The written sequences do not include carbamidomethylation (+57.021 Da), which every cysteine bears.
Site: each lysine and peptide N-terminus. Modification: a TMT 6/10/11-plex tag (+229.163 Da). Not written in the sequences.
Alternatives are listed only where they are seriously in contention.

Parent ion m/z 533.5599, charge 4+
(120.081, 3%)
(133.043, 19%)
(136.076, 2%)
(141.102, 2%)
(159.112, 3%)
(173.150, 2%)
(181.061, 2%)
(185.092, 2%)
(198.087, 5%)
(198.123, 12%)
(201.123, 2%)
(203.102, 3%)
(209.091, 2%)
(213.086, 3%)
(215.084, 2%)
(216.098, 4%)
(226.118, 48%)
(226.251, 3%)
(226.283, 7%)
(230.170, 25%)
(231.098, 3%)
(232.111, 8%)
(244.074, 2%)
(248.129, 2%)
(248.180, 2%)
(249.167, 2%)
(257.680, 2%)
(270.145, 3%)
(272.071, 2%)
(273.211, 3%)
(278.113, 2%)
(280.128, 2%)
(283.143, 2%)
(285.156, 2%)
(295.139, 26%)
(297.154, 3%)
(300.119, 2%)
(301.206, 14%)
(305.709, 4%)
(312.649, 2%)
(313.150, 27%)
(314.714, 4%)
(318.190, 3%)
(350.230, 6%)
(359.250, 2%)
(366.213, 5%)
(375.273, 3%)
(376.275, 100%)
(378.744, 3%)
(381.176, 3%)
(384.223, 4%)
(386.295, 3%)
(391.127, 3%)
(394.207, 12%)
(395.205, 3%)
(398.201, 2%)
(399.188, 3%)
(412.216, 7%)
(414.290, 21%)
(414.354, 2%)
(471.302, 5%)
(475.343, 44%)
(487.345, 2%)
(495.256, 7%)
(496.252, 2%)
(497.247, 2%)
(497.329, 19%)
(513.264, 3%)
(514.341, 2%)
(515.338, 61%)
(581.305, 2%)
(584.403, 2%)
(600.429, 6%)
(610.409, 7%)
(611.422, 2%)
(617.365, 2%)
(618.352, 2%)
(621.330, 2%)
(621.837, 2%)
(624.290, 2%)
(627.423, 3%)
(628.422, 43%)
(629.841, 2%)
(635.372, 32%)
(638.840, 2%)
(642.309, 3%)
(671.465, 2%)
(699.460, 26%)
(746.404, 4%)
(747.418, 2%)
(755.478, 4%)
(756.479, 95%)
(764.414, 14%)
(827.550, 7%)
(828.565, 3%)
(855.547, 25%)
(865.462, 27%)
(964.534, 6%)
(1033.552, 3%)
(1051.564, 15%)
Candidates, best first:
- AITIAGVPQSVTECVK (near certain)
Precursor mass error: -0.9 ppm
Explained intensity: 83%
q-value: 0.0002
Protein's organism: Homo sapiens
Precursor neutral mass: 2130.210 Da
What each peak is:
m/z 376.275: y1 +K
m/z 475.343: y2 +V
m/z 635.372: y3 +C
m/z 318.190: y3++
m/z 764.414: y4 +E
m/z 865.462: y5 +T
m/z 964.534: y6 +V
m/z 1051.564: y7 +S
m/z 638.840: y9++ +PQ
m/z 301.206: b1 +A
m/z 414.290: b2 +I
m/z 515.338: b3 +T
m/z 628.422: b4 +I
m/z 699.460: b5 +A
m/z 756.479: b6 +G
m/z 855.547: b7 +V
m/z 359.250: y1-NH3
m/z 617.365: y3-H2O
m/z 618.352: y3-NH3
m/z 746.404: y4-H2O
m/z 1033.552: y7-H2O
m/z 581.305: y8-H2O++
m/z 629.841: y9-H2O++
m/z 497.329: b3-H2O
m/z 610.409: b4-H2O
m/z 273.211: a1
m/z 386.295: a2
m/z 487.345: a3
m/z 600.429: a4
m/z 671.465: a5
m/z 827.550: a7
m/z 198.087: QS-H2O internal
m/z 198.123: PQ-CO internal
m/z 201.123: VT internal
m/z 203.102: TE-CO internal
m/z 213.086: TE-H2O internal
m/z 216.098: QS internal
m/z 226.118: PQ internal
m/z 231.098: TE internal
m/z 295.139: PQS-H2O internal
m/z 313.150: PQS internal
m/z 391.127: TEC internal
m/z 412.216: VPQS internal
m/z 513.264: PQSVT internal
m/z 642.309: PQSVTE internal
m/z 133.043: C(cam) immonium
m/z 230.170: intact tag

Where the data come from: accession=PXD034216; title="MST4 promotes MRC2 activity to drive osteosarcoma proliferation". The sample originates from Homo sapiens. Sample details: strain: SaOS-2; material: osteosarcoma cells; tmt mix: MST4 overexpression and empty vector control, three replicates each. Proteolysis: trypsin. Instrument: Orbitrap Fusion, HCD.